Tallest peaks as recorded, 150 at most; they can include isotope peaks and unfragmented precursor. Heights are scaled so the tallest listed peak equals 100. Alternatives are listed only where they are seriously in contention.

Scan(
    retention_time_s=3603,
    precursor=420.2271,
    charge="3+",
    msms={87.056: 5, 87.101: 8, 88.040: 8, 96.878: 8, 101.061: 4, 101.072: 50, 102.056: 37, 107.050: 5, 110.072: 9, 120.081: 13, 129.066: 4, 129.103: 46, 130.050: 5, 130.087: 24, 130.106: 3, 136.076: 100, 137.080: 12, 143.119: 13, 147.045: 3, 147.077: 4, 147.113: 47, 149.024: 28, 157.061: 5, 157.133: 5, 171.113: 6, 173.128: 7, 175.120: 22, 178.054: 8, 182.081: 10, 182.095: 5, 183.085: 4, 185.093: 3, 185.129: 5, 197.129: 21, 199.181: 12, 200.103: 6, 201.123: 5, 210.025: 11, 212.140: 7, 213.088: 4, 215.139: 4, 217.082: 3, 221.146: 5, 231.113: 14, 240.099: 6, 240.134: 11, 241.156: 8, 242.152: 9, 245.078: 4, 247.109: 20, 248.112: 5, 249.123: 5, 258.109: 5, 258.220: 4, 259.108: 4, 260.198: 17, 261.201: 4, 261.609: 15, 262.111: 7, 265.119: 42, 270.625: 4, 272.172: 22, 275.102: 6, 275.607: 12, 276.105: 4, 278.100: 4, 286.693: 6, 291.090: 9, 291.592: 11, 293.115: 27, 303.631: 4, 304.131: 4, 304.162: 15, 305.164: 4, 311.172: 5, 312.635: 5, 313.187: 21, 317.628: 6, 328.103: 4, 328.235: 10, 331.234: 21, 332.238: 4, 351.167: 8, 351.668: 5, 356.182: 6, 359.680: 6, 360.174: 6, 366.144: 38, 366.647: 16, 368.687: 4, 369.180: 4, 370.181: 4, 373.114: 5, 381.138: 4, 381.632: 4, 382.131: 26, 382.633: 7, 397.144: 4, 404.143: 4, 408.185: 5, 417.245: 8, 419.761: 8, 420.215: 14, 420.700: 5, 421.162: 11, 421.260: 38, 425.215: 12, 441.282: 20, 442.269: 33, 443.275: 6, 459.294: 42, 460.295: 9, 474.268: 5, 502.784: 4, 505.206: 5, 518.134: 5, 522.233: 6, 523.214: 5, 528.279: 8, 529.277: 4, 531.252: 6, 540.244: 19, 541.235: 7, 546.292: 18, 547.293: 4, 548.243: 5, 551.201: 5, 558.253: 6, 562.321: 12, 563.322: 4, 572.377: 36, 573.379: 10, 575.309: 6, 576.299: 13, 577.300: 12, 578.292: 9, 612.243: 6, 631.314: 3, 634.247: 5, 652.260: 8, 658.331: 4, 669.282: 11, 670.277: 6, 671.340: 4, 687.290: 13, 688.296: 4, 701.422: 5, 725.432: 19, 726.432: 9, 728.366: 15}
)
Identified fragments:
147.113  y1
260.198  y2
331.234  y3
459.294  y4
572.377  y5
286.693  y5++
701.422  y6
558.253  b5
687.290  b6
129.103  y1-H2O
130.087  y1-NH3
441.282  y4-H2O
442.269  y4-NH3
240.134  b2-H2O
311.172  b3-H2O
425.215  b4-H2O
540.244  b5-H2O
270.625  b5-H2O++
669.282  b6-H2O
102.056  a1
313.187  int(IQA)
87.056  N immonium
88.040  D immonium
101.072  Q immonium
130.106  y1-H2O M+1
261.201  y2 M+1
332.238  y3 M+1
443.275  y4-NH3 M+1
460.295  y4 M+1
573.379  y5 M+1
688.296  b6 M+1
Hits:
  EKANDEIQAIK, 99%
Chemical formula: C53H91N15O20; Explained intensity: 32%; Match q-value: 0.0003; Source protein: C-1-tetrahydrofolate synthase, mitochondrial (MIS1, P09440); Location: 49-59; Order taken from the database: E1-D5

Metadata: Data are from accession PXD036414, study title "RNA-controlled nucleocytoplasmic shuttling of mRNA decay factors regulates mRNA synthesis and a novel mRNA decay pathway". Taxonomy: Saccharomyces cerevisiae. Sample details: treatment: anti-FLAG pull-down (bait Xrn1-FLAG); extract: SDS-PAGE in-gel tryptic digest. Digested with trypsin. Instrument: Q Exactive, HCD.